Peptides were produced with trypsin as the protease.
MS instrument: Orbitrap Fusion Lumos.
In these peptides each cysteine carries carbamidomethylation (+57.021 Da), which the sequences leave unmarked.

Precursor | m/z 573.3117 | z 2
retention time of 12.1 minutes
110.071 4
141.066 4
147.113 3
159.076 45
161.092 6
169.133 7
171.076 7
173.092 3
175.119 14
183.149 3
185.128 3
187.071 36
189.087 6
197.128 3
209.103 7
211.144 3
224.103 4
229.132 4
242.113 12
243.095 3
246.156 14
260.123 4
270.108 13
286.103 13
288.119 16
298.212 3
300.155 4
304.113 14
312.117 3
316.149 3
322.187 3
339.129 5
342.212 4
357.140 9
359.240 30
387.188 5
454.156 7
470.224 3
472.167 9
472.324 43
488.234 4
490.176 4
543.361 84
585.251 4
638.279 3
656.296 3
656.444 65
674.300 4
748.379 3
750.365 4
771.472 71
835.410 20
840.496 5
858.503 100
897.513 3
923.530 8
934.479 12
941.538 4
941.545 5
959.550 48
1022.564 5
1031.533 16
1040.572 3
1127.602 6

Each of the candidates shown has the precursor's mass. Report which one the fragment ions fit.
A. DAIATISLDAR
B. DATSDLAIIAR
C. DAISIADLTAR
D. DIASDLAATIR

Answer: B

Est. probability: 99%
Peak labels: 159.076 (a2) | 161.092 (int TS-28) | 171.076 (int TS-18) | 173.092 (int AT) | 175.119 (y1) | 185.128 (int LA) | 187.071 (b2) | 189.087 (int TS) | 229.132 (y2-17) | 246.156 (y2) | 260.123 (a3) | 270.108 (b3-18) | 286.103 (int TSD-18) | 288.119 (b3) | 298.212 (int LAI) | 300.155 (int DLA) | 304.113 (int TSD) | 316.149 (int SDL) | 342.212 (y3-17) | 357.140 (b4-18) | 359.240 (y3) | 387.188 (int SDLA) | 472.167 (b5-18) | 472.324 (y4) | 490.176 (b5) | 543.361 (y5) | 585.251 (b6-18) | 656.444 (y6) | 674.300 (b7) | 771.472 (y7) | 840.496 (y8-18) | 858.503 (y8) | 941.538 (y9-18) | 959.550 (y9)